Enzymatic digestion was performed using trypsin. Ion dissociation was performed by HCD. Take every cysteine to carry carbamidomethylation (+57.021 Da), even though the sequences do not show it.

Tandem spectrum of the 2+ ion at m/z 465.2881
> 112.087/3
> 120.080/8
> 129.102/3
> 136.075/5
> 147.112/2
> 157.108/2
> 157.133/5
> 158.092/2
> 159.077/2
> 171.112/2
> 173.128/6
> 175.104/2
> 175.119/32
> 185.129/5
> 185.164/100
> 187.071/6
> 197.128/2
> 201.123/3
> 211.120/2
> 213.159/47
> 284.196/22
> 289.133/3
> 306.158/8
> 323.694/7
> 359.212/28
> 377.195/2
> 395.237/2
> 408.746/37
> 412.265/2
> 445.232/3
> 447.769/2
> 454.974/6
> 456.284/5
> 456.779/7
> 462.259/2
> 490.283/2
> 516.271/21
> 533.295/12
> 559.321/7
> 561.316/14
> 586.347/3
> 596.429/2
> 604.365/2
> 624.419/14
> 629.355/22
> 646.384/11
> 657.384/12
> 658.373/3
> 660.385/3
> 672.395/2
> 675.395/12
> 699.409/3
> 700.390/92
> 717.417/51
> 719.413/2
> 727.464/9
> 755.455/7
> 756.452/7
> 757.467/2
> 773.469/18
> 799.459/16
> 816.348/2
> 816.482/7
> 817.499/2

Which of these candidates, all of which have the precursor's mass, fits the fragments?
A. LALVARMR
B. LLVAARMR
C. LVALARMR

LVALARMR (C). The b and y ions that match come to 9 for A, 8 for B and 14 for C.

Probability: 0.99
Labelled peaks:
112.09: imm. R-NH3
157.11: y1-H2O+
157.13: internal AL-CO
158.09: y1-NH3+
171.11: internal VA
175.12: y1+
185.13: internal AL
185.16: a2+
213.16: b2+
284.20: b3+
289.13: y2-NH3+
306.16: y2+
323.69: y5++
359.21: y6++
408.75: y7++
412.27: internal ALAR
445.23: y3-NH3+
456.28: precursor-H2O++
456.78: precursor-NH3++
462.26: y3+
516.27: y4-NH3+
533.30: y4+
624.42: b6+
629.36: y5-NH3+
646.38: y5+
700.39: y6-NH3+
717.42: y6+
727.46: a7+
755.46: b7+
799.46: y7-NH3+
816.48: y7+